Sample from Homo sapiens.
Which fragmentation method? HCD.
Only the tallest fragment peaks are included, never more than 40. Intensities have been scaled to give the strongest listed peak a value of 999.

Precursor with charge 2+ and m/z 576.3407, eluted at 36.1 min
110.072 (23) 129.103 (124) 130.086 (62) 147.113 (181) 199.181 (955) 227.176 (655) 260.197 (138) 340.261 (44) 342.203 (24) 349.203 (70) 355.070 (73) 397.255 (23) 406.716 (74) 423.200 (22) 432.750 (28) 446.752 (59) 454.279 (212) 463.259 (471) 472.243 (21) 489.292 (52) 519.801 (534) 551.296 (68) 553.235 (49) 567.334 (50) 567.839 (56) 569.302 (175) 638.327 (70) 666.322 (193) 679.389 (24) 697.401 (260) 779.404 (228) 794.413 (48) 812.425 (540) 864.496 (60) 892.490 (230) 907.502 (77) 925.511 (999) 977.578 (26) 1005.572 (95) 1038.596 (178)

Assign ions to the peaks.
ion	m/z
y1	147.11
y2	260.20
y3	397.26
y4	454.28
y5	569.30
y6	697.40
y6^2+	349.20
y7	812.43
y7^2+	406.72
y8	925.51
y8^2+	463.26
y9	1038.60
y9^2+	519.80
b2	227.18
b3	340.26
b8	892.49
b8^2+	446.75
b9	1005.57
y1-H2O	129.10
y1-NH3	130.09
y5-H2O	551.30
y6-H2O	679.39
y7-H2O	794.41
y8-H2O	907.50
a2	199.18
a8	864.50
a9	977.58
precursor-H2O^2+	567.33
internal LLD	342.20
internal DGHI	423.20
internal LDKD	472.24
H immonium	110.07
precursor-H2O^2+ isotope	567.84

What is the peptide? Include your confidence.
1. ILLDKDGHIK, 99%

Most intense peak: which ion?
The identity of the m/z 925.511 peak is y8: the last 8 residues (LDKDGHIK), charge 1+.

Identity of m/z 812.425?
The peak at m/z 812.425 is the ion y7, which here means the last 7 residues (DKDGHIK), charge 1+.

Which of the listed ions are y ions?
y1, y2, y3, y4, y5, y6, y7, y8 and y9.

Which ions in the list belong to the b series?
b2, b3, b8 and b9.